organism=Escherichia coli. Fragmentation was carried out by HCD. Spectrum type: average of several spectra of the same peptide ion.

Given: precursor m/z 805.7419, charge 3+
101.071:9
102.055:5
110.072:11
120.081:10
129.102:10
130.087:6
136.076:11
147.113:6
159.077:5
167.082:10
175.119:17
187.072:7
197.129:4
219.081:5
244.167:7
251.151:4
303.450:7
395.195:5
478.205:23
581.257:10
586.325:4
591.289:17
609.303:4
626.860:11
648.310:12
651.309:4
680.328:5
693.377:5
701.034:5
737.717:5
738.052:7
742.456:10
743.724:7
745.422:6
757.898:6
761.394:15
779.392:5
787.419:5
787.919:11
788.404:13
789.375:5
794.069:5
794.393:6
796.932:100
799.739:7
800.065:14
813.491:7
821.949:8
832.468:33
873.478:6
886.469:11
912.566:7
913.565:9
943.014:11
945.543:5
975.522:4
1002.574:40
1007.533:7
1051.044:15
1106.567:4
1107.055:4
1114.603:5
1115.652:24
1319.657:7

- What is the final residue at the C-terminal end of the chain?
  Arginine, i.e. R.

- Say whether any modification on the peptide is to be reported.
  No.

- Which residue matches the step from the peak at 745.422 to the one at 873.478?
  Observed 128.056, residue mass 128.059, matched to glutamine (Q).

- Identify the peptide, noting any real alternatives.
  {"GEQSELEKERDQLQGILASER": "high, 99%"}

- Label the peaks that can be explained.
  101.071 is imm Q | 102.055 is imm E | 159.077 is a2 | 175.119 is y1 | 187.072 is b2 | 651.309 is b11++ | 693.377 is y12++ | 701.034 is y18+++ | 743.724 is y19+++ | 745.422 is y7 | 757.898 is y13++ | 799.739 is precursor-H2O+++ | 800.065 is precursor-NH3+++ | 821.949 is y14++ | 873.478 is y8 | 886.469 is y15++ | 943.014 is y16++ | 1007.533 is y17++ | 1051.044 is y18++ | 1106.567 is y19-NH3++ | 1107.055 is y19-NH3++ M+1 | 1114.603 is y10